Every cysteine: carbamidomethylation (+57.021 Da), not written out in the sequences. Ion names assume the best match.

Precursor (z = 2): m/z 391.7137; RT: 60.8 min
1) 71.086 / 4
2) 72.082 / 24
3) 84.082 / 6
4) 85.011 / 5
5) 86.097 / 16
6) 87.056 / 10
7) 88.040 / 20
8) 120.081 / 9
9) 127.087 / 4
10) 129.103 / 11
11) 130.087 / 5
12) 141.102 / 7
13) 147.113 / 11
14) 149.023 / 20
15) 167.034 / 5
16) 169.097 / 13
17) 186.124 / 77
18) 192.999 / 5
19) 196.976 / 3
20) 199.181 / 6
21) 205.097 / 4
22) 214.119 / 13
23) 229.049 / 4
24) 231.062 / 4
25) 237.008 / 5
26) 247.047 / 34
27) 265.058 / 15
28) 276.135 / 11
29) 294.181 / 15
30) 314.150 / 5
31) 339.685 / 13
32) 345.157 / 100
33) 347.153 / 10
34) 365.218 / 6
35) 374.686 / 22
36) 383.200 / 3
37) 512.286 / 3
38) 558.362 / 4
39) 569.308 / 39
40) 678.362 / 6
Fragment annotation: 147.113 -> y1 | 294.181 -> y2 | 365.218 -> y3 | 512.286 -> y4 | 569.308 -> y5 | 214.119 -> b2 | 129.103 -> y1-H2O | 130.087 -> y1-NH3 | 87.056 -> a1 | 186.124 -> a2 | 383.200 -> precursor-NH3²⁺ | 276.135 -> int GFA | 72.082 -> imm(V) | 84.082 -> imm(K-NH3) | 120.081 -> imm(F)
Proposed peptide: NVGFAFK 99%
Chemical formula: C38H55N9O9
Calculated monoisotopic mass: 781.4123 Da
Backbone bonds with an ion: 5 of 6
Neutral mass: 781.413 Da
Order not shown by the fragments: N1-V2

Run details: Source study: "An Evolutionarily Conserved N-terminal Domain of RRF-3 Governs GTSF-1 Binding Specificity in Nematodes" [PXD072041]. Species in the dataset: Caenorhabditis briggsae and Pristionchus pacificus. The study tests whether the nematode GTSF-1 binds the RNA-dependent RNA polymerase RRF-3, rather than PIWI, across nematode species, and maps the binding domain. Immunoprecipitation with mass spectrometry of GTSF-1 from gravid adult lysates of C. briggsae and P. pacificus was compared with rabbit IgG control pull-downs or gtsf-1 deletion animals, with 4 biological replicates. Sample details: material: whole animals (gravid adults); genotype: wild type; treatment: IgG control (rabbit IgG); time: adult; extract: immunoprecipitation. Proteins were subjected to digestion with trypsin. For these measurements the instrument was Q Exactive Plus and fragmentation was done by HCD.